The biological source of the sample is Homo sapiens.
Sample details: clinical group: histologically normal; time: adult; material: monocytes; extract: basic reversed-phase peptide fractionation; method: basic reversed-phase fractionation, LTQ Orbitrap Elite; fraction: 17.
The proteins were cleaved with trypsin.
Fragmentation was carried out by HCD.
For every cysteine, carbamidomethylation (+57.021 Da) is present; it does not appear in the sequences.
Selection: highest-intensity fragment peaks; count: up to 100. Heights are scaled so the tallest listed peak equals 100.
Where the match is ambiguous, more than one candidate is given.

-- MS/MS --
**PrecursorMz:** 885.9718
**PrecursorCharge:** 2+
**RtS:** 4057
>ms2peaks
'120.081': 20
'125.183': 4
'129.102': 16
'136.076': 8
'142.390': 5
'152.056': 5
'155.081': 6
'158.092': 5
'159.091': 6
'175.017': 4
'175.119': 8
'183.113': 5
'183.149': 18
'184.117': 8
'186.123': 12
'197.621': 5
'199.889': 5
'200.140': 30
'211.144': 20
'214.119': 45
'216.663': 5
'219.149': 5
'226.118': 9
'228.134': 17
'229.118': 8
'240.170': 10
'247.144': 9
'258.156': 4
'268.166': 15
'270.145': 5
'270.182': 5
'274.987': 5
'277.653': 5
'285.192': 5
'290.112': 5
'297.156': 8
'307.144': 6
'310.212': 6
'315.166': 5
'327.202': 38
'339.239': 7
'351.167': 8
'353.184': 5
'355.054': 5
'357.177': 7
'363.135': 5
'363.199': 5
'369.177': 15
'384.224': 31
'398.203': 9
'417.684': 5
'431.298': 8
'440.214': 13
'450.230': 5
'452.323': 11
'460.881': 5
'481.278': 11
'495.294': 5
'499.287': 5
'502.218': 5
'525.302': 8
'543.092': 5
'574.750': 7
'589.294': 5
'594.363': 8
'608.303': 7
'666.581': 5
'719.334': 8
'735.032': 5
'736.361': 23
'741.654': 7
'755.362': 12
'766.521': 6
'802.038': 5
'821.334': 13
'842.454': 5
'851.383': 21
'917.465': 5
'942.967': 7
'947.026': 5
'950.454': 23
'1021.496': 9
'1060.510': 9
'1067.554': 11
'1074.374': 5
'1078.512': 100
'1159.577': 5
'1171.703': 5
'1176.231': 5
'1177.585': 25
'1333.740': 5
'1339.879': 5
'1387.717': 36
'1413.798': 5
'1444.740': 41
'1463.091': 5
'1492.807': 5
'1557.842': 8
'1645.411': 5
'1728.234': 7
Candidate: [Carbamyl]-AVLGPLVGAVDQGTSSTR, very high
Modified residues: carbamylation on the N-terminus; Molecular formula: C74H127N23O27; Calculated monoisotopic mass: 1769.9272 Da; Precursor error: +1.1 ppm; Share of listed intensity explained: 54%; Bonds covered: 14 of 17; Order taken from the database: A1-V2, G13-T14, S16-T17
Peak identities:
  155.081 GP internal
  158.092 y1-17
  175.119 y1
  183.149 PL-28 internal
  186.123 a2
  211.144 PL internal
  214.119 b2
  228.134 VGA internal
  258.156 y2-18
  268.166 LGP internal
  270.182 VLG internal
  310.212 PLV internal
  327.202 b3
  363.199 y3
  384.224 b4
  450.230 y4
  481.278 b5
  589.294 y12(2+)
  594.363 b6
  608.303 y6
  719.334 y7-17
  736.361 y7
  851.383 y8
  950.454 y9
  1021.496 y10
  1060.510 y11-18
  1078.512 y11
  1159.577 y12-18
  1177.585 y12
  1387.717 y14
  1444.740 y15